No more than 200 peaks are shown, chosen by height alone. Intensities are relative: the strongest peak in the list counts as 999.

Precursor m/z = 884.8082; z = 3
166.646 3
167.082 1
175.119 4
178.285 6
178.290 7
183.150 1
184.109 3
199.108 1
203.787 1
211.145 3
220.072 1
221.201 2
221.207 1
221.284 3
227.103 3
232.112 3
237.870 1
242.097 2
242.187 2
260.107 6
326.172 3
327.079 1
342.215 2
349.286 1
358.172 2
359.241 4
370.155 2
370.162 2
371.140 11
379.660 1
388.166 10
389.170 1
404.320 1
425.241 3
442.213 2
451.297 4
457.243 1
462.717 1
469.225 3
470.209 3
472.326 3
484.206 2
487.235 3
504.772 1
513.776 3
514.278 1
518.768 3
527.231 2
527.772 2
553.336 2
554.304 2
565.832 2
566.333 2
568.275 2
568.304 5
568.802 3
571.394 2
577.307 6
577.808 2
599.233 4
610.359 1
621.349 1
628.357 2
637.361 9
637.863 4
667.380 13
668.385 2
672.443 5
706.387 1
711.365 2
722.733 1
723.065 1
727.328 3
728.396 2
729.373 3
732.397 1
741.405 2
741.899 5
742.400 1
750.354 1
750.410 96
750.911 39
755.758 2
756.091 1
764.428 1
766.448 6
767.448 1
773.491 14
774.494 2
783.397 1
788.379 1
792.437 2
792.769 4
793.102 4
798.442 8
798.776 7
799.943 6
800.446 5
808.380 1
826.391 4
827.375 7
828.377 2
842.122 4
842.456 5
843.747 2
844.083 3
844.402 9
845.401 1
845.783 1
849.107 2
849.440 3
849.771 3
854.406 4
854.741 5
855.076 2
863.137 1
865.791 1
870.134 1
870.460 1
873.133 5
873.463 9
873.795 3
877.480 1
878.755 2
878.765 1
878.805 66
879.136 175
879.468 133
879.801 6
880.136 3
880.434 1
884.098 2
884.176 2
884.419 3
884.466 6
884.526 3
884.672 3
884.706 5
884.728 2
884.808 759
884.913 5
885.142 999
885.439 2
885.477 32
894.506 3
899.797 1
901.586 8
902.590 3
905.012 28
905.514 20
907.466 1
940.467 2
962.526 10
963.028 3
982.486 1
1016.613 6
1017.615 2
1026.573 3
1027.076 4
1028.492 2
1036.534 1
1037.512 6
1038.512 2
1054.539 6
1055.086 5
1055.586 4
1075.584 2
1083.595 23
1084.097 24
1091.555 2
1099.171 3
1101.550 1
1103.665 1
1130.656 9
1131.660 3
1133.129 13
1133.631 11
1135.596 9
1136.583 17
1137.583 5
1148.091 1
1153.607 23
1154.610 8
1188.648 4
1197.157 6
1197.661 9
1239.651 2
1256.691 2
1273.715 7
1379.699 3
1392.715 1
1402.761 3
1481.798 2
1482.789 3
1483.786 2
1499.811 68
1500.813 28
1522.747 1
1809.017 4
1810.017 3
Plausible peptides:
#1 QMQVGGKDPLVPEE[Methyl]NDKTTVIALR (prob. 0.90)
Mods: methylation on E14
Calculated mass: 2651.3953 Da
From protein: DNA-directed RNA polymerase subunit omega (rpoZ, P0A802)
Location: 29-52
Taxon: Escherichia coli
Observed mass: 2651.403 Da
Peaks accounted for: 175.119 [y1], 359.241 [y3], 472.326 [y4], 571.394 [y5], 672.443 [y6], 773.491 [y7], 901.586 [y8], 451.297 [y8(2+)], 1016.613 [y9], 1130.656 [y10], 565.832 [y10(2+)], 1273.715 [y11], 637.361 [y11(2+)], 1402.761 [y12], 1499.811 [y13], 750.410 [y13(2+)], 799.943 [y14(2+)], 1809.017 [y16], 905.012 [y16(2+)], 962.526 [y17(2+)], 1026.573 [y18(2+)], 1055.086 [y19(2+)], 1083.595 [y20(2+)], 1133.129 [y21(2+)], 755.758 [y21(3+)], 1197.157 [y22(2+)], 798.442 [y22(3+)], 842.122 [y23(3+)], 260.107 [b2], 388.166 [b3], 487.235 [b4], 729.373 [b7], 844.402 [b8], 1054.539 [b10], 527.772 [b10(2+)], 1153.607 [b11], 577.307 [b11(2+)], 1379.699 [b13], 940.467 [b17(2+)], 1239.651 [b23(2+)], 342.215 [y3-17], 1256.691 [y11-17], 628.357 [y11-18(2+)], 1481.798 [y13-18], 1482.789 [y13-17], 741.405 [y13-18(2+)], 741.899 [y13-17(2+)], 1188.648 [y22-17(2+)], 242.097 [b2-18], 370.155 [b3-18], 371.140 [b3-17], 469.225 [b4-18], 470.209 [b4-17], 527.231 [b5-17], 711.365 [b7-18], 826.391 [b8-18], 827.375 [b8-17], 462.717 [b9-17(2+)], 1036.534 [b10-18], 1037.512 [b10-17], 518.768 [b10-18(2+)], 1135.596 [b11-18], 1136.583 [b11-17], 568.304 [b11-18(2+)], 982.486 [b18-17(2+)], 232.112 [a2], 878.805 [parent-18(3+)], 879.136 [parent-17(3+)], 884.808 [parent(3+)], 183.150 [PL-28 internal], 199.108 [PE-28 internal], 211.145 [PL internal], 227.103 [PE internal], 326.172 [DPL internal], 358.172 [NDK internal], 370.162 [PEE[Methyl] internal], 425.241 [DPLV internal], 484.206 [PEE[Methyl]N internal], 599.233 [PEE[Methyl]ND internal], 727.328 [PEE[Methyl]NDK internal], 389.170 [b3 iso1], 566.333 [y10(2+) iso1], 568.802 [b11-18(2+) iso1], 577.808 [b11(2+) iso1], 637.863 [y11(2+) iso1], 742.400 [y13-17(2+) iso1], 750.911 [y13(2+) iso1], 756.091 [y21(3+) iso1], 774.494 [y7 iso1], 798.776 [y22(3+) iso1], 800.446 [y14(2+) iso1], 828.377 [b8-17 iso1], 842.456 [y23(3+) iso1], 845.401 [b8 iso1], 879.468 [parent-17(3+) iso1], 879.801 [parent-17(3+) iso2], 880.136 [parent-17(3+) iso3], 885.142 [parent(3+) iso1], 885.477 [parent(3+) iso2], 902.590 [y8 iso1], 905.514 [y16(2+) iso1], 963.028 [y17(2+) iso1], 1017.615 [y9 iso1], 1027.076 [y18(2+) iso1], 1038.512 [b10-17 iso1], 1055.586 [y19(2+) iso1], 1084.097 [y20(2+) iso1], 1131.660 [y10 iso1], 1133.631 [y21(2+) iso1], 1137.583 [b11-17 iso1], 1154.610 [b11 iso1], 1197.661 [y22(2+) iso1], 1483.786 [y13-17 iso1], 1500.813 [y13 iso1], 1810.017 [y16 iso1]

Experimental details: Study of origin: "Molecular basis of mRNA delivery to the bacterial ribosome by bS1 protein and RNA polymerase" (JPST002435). Sample: Escherichia coli. Experimental condition: fraction: peptide SEC fraction 7. Proteins were proteolysed with trypsin. Mass spectrometer: Orbitrap Fusion Lumos. Fragmentation method: HCD.